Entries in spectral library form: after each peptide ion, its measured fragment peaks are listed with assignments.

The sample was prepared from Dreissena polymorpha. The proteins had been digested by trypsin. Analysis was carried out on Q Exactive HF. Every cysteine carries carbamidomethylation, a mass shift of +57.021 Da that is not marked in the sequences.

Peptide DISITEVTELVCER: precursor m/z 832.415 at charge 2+
	1435.708:14.4 = y12
	1348.675:9.7 = y11
	1235.594:100.0 = y10
	1217.570:5.4
	1191.573:4.8
	1134.546:38.2 = y9
	1116.538:5.2 = y9-H2O
	1066.500:1.8
	1046.489:2.2
	1005.504:49.4 = y8
	987.486:1.8 = y8-H2O
	906.434:82.4 = y7
	805.386:24.0 = y6
	676.345:28.2 = y5
	659.323:2.2 = b6
	641.310:2.6 = b6-H2O
	623.300:2.5
	609.292:1.9 = y10-H2O 2+
	563.261:24.6 = y4
	546.243:2.2
	530.280:5.6 = b5
	528.229:4.7
	512.273:9.4 = b5-H2O
	510.219:2.3
	494.255:4.7 = y8-H2O 2+
	464.192:30.7 = y3
	447.162:8.9 = y3-NH3
	445.190:2.1
	441.195:2.0
	431.211:4.7 = internal SITE
	413.202:10.4
	411.222:11.9 = b4-H2O
	399.186:2.1
	368.154:2.2
	358.161:1.8
	346.124:4.8
	344.183:2.8 = internal ITE
	330.165:6.0 = internal TEV
	328.113:2.1
	326.172:2.4 = internal ITE-H2O
	316.149:27.5 = b3
	312.155:2.7 = internal TEV-H2O
	304.160:4.9 = y2
	302.169:8.0 = internal SIT
	298.139:65.3 = b3-H2O
	284.165:7.9
	231.098:12.5 = internal TE
	229.118:35.6 = b2
	229.093:2.0
	215.139:2.6 = internal IT
	213.160:7.5 = internal LV
	213.086:2.6 = internal TE-H2O
	203.104:4.5 = internal TE-CO
	201.123:72.1 = a2
	185.165:8.1 = internal LV-CO
	183.113:2.5
	175.119:18.3 = y1
	173.128:19.0
	159.091:2.0
	156.101:2.9
	136.075:6.9
	130.086:2.1
	129.102:1.9
	120.081:9.7
Estimated probability: 0.99

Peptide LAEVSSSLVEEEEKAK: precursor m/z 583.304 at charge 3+
	1335.656:29.2 = y12
	1249.654:6.8
	1248.632:15.0 = y11
	1189.581:5.2
	1161.601:21.9 = y10
	1074.564:24.6 = y9
	1073.546:4.6
	975.506:6.4
	963.502:5.0
	961.481:65.1 = y8
	862.415:93.6 = y7
	844.408:15.0 = y7-H2O
	733.374:33.4 = y6
	716.308:5.2
	715.360:4.4 = y6-H2O
	673.369:5.3
	668.335:12.4 = y12 2+
	604.331:13.4 = y5
	560.276:38.5
	481.247:4.5 = y8 2+
	475.287:18.2 = y4
	473.246:41.2
	456.239:4.5
	436.189:4.4
	385.173:4.9
	375.188:6.2 = internal SSSL
	357.178:15.5
	346.247:13.2 = y3
	329.183:4.8 = internal EKA
	328.238:3.9
	314.173:28.3 = b3
	300.154:5.1 = internal AEV
	298.141:20.3
	288.156:4.7 = internal SSL
	270.146:12.9 = internal SSL-H2O
	262.104:4.0 = internal SSS
	259.092:4.0 = internal EE
	256.129:4.4
	244.093:22.3 = internal SSS-H2O
	240.135:17.5
	237.127:4.4
	229.117:21.9 = internal EV
	228.135:4.8
	226.083:4.0
	218.151:15.1 = y2
	213.341:22.5
	211.109:14.2 = internal EV-H2O
	201.123:64.2 = y2-NH3
	201.088:44.3 = internal AE
	187.108:6.2 = internal VS
	185.128:75.0 = b2
	183.113:30.2
	175.120:5.7
	175.072:4.9 = internal SS
	174.056:4.2
	173.129:6.4
	173.093:14.7 = internal AE-CO
	157.147:4.1
	157.133:100.0 = a2
	147.114:7.0 = y1
	136.076:5.0
	130.086:5.5 = y1-NH3
	129.102:56.4 = y1-H2O
	129.066:5.3
Estimated probability: 0.99

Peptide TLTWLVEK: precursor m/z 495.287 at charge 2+
	785.411:2.1
	775.436:17.7 = y6
	674.388:6.4 = y5
	500.283:2.6 = internal TWLV
	488.307:11.8 = y4
	456.258:1.1
	401.218:17.5 = internal LTW
	383.205:2.3 = internal LTW-H2O
	375.224:15.2 = y3
	300.170:2.9 = internal WL
	288.134:21.4 = internal TW
	284.160:2.6
	276.155:10.6 = y2
	272.177:2.2 = internal WL-CO
	260.139:5.0 = internal TW-CO
	258.145:9.0 = y2-H2O
	240.134:2.7
	215.139:16.5 = b2
	213.159:1.1 = internal LV
	187.144:100.0 = a2
	185.164:2.2 = internal LV-CO
	173.129:1.0
	169.134:1.1
	159.091:4.1 = imm. W
	147.113:8.5 = y1
	143.118:5.8
	142.122:2.9
	130.086:3.9 = y1-NH3
	130.065:2.0
	129.102:6.9 = y1-H2O
	120.081:2.2
	101.071:9.5
	86.097:17.1 = imm. L/I
	84.081:4.1 = imm. K-NH3
	84.045:2.1 = imm. E-H2O
	74.061:8.1 = a1
	72.081:2.1 = imm. V
Estimated probability: 0.99